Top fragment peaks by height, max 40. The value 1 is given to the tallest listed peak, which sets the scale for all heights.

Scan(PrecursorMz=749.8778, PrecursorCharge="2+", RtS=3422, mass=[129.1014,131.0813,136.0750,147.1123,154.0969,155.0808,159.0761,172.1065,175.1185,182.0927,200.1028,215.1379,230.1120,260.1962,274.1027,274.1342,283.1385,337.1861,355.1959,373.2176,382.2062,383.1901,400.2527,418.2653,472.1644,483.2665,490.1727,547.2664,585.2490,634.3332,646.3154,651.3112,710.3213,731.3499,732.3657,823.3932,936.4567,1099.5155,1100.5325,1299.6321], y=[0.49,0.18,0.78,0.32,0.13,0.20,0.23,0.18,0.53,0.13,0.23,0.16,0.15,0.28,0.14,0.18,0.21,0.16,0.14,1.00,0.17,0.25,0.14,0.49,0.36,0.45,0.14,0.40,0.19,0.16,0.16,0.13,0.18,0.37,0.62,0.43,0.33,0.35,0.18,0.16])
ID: QATVYLTAYDPTR (very likely, 90%)
Molecular formula: C67H103N17O22; Calculated mass: 1497.7464 Da; Error: -3.5 ppm; Explained intensity: 35%; Bonds covered: 5 of 12; Protein: Haem-binding uptake Tiki superfamily ChaN domain-containing protein (NITMOv2_0262, A0A0K2G6V1); Protein's organism: Nitrospira moscoviensis; Observed mass: 1497.741 Da
Fragment annotation:
136.08  Imm-Y
172.11  a2
175.12  y1
182.09  b2-H2O
200.10  b2
283.14  b3-H2O
373.22  y3
382.21  b4-H2O
383.19  b4-NH3
651.31  y5
823.39  y7

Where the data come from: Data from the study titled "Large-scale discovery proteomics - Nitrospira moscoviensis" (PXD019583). The sample analysed here came from Nitrospira moscoviensis. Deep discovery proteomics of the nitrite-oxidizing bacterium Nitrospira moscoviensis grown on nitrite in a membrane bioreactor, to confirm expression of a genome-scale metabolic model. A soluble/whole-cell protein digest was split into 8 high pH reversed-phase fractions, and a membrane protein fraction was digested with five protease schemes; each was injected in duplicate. The digestion used trypsin. Measurements were performed with Q Exactive as the instrument.